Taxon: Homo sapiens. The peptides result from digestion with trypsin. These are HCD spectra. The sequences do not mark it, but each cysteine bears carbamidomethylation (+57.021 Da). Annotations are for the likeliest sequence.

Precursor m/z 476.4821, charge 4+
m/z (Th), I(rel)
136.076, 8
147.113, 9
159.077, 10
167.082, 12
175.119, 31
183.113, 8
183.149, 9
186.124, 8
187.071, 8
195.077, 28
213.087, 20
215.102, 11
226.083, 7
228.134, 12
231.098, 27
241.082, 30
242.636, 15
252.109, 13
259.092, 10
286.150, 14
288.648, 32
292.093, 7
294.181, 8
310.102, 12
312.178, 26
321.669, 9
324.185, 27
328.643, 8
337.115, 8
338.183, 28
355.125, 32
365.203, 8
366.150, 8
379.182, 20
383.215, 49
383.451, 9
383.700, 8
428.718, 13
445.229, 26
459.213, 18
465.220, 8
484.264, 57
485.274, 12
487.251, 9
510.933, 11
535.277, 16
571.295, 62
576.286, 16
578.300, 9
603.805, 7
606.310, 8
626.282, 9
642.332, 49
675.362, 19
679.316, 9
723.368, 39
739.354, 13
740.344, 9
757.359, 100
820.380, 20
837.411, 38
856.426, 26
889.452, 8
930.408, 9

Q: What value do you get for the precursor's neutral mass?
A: With 1.00728 as the proton mass, (m/z − 1.00728) × 4 = 1901.899 Da.

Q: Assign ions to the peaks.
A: 159.08 (int. AS); 175.12 (y1); 187.07 (int. DA); 215.10 (int. VD); 228.13 (int. LN); 231.10 (a2); 241.08 (b2-18); 242.64 (y4^2); 252.11 (int. NH); 259.09 (b2); 286.15 (y5^2); 312.18 (y2); 321.67 (y6^2); 355.13 (b3-18); 365.20 (y3-18); 366.15 (int. NHN); 379.18 (y7^2); 383.22 (y3); 383.45 (y14^4); 383.70 (y14^4 isotope); 428.72 (y8^2); 465.22 (int. NHNV); 484.26 (y4); 510.93 (y14^3); 535.28 (y10^2); 571.30 (y5); 576.29 (int. PLNHN); 603.81 (y11^2); 642.33 (y6); 675.36 (int. PLNHNV); 739.35 (y7-18); 757.36 (y7); 856.43 (y8); 930.41 (b8-18)

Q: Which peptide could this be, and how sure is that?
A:
- EENPLNHNVVDASTAHR 99%